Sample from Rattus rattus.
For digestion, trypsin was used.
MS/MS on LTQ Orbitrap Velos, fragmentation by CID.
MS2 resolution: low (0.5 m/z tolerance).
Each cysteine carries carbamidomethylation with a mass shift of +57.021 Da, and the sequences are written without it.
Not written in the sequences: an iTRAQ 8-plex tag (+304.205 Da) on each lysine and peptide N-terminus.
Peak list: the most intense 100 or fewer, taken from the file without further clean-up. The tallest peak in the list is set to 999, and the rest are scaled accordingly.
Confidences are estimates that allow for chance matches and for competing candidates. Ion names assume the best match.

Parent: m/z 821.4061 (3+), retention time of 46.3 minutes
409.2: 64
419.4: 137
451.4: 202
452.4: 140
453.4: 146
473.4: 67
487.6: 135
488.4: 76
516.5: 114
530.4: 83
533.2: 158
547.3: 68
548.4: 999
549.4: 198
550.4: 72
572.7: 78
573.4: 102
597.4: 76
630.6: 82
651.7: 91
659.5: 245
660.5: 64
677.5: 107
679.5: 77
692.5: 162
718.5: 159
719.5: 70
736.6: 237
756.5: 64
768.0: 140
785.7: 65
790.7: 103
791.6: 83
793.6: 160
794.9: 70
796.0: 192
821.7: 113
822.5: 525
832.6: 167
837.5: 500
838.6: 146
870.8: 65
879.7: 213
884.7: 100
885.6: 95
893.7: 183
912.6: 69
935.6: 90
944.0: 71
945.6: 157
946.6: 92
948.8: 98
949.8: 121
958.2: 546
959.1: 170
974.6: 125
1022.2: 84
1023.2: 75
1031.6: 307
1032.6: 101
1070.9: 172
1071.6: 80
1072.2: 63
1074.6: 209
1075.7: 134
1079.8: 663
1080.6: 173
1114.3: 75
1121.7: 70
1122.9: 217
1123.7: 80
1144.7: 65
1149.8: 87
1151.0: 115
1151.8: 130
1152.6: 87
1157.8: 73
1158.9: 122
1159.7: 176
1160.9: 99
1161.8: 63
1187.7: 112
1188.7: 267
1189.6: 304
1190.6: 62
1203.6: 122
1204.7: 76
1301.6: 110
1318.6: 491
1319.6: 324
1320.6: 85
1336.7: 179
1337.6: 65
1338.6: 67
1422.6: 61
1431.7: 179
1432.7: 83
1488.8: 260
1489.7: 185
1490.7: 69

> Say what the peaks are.
| m/z | ion |
|---|---|
| 548.4 | y_2 |
| 958.2 | b_14 2+ |
| 837.5 | y_4 |
| 1318.6 | b_9 |
| 1319.6 | b_9 isotope |
| 1031.6 | y_6 |
| 1488.8 | b_11 |
| 659.5 | y_3-H2O |
| 1074.6 | b_7 |
| 451.4 | y_1 |
| 549.4 | y_2 isotope |
| 1489.7 | b_11 isotope |
| 893.7 | b_13 2+ |
| 1431.7 | b_10 |
| 832.6 | b_5 |
| 718.5 | b_4 |
| 945.6 | b_6 |
| 838.6 | y_4 isotope |
| 419.4 | b_1 or y_4 2+ |
| 1075.7 | b_7 isotope |
| 974.6 | y_5 |
| 1203.6 | b_8 |
| 516.5 | y_6 2+ |
| 677.5 | y_3 |
| 1032.6 | y_6 isotope |
| 946.6 | b_6 isotope |
| 530.4 | y_2-H2O |
| 1432.7 | b_10 isotope |
| 630.6 | y_8 2+ |
| 1204.7 | b_8 isotope |
| 719.5 | b_4 isotope |
| 1144.7 | y_7 |

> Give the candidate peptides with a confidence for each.
NNGQNLEEDLGHCEPK [firm, 99%]

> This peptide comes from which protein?
GrpE protein homolog 1, mitochondrial (Grpel1, P97576, Rattus norvegicus), residues 35 to 50.

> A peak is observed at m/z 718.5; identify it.
Ion b_4 is the peak at m/z 718.5: the first 4 residues (NNGQ), charge 1+.

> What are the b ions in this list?
b4, b5, b6, b7, b8, b9, b10, b11, b13 and b14.

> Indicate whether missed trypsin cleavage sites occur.
None were missed.